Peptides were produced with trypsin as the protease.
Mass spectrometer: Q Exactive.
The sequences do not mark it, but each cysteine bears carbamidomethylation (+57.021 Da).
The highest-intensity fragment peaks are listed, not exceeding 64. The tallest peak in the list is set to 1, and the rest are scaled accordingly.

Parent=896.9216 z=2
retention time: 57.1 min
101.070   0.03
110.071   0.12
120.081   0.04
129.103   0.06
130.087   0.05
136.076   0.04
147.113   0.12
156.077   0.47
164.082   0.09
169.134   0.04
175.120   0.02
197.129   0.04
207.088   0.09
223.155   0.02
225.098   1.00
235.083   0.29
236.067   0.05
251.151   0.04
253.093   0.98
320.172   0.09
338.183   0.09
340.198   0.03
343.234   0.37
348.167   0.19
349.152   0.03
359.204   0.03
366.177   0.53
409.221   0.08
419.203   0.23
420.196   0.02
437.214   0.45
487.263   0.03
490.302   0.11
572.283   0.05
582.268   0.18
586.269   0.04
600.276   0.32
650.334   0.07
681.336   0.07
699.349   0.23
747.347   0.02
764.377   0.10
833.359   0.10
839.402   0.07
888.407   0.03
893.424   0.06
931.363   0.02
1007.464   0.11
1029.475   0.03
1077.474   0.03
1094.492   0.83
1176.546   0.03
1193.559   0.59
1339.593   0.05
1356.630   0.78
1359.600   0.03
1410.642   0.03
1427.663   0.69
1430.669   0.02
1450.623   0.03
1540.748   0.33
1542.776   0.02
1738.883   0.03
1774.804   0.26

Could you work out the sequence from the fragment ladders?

The precursor is at m/z 896.9216, its charge is 2+, and its neutral mass is 1791.829 Da.

y ladder from the C-terminus, baseline water + proton = 19.018:
y1 147.113: +128.095 = K
y3 343.234: +196.121 = a gap that could be P + V
y4 490.302: +147.068 = F
y5 650.334: +160.032 = C(+57.02)
y6 764.377: +114.043 = N
y7 893.424: +129.047 = E
y8 1007.464: +114.040 = N
y9 1094.492: +87.028 = S
y10 1193.559: +99.067 = V
y11 1356.630: +163.071 = Y
y12 1427.663: +71.033 = A
y13 1540.748: +113.085 = L/I
Between the last y ion and the whole peptide (MH+): 252.09 = a gap that could be D + H

b series from the N-terminal end, starting value H+ (1.007):
b2 253.093: +252.086 = a gap that could be D + H
b3 366.177: +113.084 = L/I
b4 437.214: +71.037 = A
b5 600.276: +163.062 = Y
b6 699.349: +99.073 = V
b? 1029.475: +330.126 = an unassigned stretch
b? 1450.623: +421.148 = an unassigned stretch
How far from the last b ion to MH+ minus water? 324.20 = an unassigned stretch

Combined: [252.086 Da]LAYVSNENCF[196.121 Da]K. These steps give only the mass of each gap. Read L as L or I.

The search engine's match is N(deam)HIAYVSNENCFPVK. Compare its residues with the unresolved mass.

- N(deam)H: calculated 252.086, observed 252.086
- PV: calculated 196.121, observed 196.121
Its calculated mass is 1791.825 Da, and the precursor gives 1791.829.

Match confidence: 99%
Explained peaks:
110.071: imm H
120.081: imm F
129.103: y_1-H2O
130.087: y_1-NH3
136.076: imm Y
147.113: y_1
169.134: int. PV-CO
197.129: int. PV
223.155: int. HI-CO
225.098: a_2
235.083: b_2-H2O
236.067: b_2-NH3
251.151: int. HI
253.093: b_2
338.183: a_3
343.234: y_3
348.167: b_3-H2O
349.152: b_3-NH3
366.177: b_3
409.221: a_4
419.203: b_4-H2O
437.214: b_4
490.302: y_4
572.283: a_5
582.268: b_5-H2O
600.276: b_5
650.334: y_5
681.336: b_6-H2O
699.349: b_6
747.347: y_6-NH3
764.377: y_6
839.402: y_14++
888.407: parent-NH3++
893.424: y_7
1007.464: y_8
1029.475: b_9
1077.474: y_9-NH3
1094.492: y_9
1176.546: y_10-NH3
1193.559: y_10
1339.593: y_11-NH3
1356.630: y_11
1410.642: y_12-NH3
1427.663: y_12
1450.623: b_12
1540.748: y_13